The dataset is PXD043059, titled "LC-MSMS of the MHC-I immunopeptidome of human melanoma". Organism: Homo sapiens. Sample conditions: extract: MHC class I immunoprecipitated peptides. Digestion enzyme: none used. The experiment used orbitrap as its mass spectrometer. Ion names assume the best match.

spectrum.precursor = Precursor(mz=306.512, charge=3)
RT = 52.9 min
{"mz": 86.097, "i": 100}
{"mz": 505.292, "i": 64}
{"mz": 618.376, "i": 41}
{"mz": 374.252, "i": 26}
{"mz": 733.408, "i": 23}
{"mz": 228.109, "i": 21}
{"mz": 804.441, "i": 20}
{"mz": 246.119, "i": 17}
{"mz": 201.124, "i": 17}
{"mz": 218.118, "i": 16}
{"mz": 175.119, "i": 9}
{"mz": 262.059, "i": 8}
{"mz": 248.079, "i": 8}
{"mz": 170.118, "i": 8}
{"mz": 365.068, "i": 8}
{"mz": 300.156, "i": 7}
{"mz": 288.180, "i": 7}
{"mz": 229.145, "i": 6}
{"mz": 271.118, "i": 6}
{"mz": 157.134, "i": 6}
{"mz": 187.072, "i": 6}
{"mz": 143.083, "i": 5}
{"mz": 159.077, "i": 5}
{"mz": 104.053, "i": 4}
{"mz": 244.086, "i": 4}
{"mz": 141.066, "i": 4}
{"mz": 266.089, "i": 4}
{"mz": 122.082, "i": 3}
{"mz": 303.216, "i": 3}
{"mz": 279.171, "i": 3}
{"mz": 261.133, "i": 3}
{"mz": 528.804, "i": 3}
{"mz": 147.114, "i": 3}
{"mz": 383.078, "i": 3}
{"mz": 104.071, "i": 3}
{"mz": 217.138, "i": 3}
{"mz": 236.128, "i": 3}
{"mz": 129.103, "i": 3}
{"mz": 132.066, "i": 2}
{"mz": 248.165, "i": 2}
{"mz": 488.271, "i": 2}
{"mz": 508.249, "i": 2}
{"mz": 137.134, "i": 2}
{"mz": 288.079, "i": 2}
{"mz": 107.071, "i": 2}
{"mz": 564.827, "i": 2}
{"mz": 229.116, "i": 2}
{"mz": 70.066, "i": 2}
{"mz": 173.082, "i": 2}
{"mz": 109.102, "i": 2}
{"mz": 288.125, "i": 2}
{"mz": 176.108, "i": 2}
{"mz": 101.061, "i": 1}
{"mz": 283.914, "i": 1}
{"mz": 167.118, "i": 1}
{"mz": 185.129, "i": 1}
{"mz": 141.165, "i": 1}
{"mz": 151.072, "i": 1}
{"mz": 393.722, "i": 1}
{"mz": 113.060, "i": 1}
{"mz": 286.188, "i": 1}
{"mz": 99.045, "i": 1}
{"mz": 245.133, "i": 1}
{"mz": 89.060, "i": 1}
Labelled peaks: y1 (175.119) | y2 (303.216) | y3 (374.252) | y4 (505.292) | y5 (618.376) | y6 (733.408) | y7 (804.441) | b2 (185.129) | b3 (300.156) | y2-NH3 (286.188) | y4-NH3 (488.271) | y7-H2O++ (393.722) | b2-H2O (167.118) | a2 (157.134) | internal AD-CO (159.077) | internal AD (187.072) | internal IM-CO (217.138) | internal IM (245.133) | L/I immonium (86.097) | M immonium (104.053)
Rank 1: LADIMAKR (99%)
Modified residues: none | Explained intensity: 62% | Bonds covered: 7 of 7 | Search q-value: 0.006 | Protein: Large ribosomal subunit protein eL24 (RPL24, P83731) | Protein's organism: Homo sapiens | Neutral mass: 916.514 Da